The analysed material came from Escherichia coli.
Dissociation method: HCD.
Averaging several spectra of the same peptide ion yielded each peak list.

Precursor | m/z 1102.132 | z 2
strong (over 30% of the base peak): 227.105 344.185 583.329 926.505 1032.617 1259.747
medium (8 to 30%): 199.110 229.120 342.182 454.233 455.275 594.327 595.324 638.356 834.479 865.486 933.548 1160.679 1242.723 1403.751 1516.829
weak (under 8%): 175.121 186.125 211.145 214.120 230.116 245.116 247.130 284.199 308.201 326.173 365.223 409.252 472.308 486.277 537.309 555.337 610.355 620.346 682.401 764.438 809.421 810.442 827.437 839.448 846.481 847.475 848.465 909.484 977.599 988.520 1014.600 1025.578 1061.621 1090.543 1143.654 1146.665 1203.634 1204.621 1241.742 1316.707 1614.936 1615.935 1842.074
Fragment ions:
365.223 → y(3)
1203.634 → y(12)-H2O
1204.621 → y(12)-NH3
Sequence: IFPGVLILEAMAQATGILAFK 0.60; alternatively YPLNVLIVDDIKPYKERK 0.15; alternatively anything else 0.25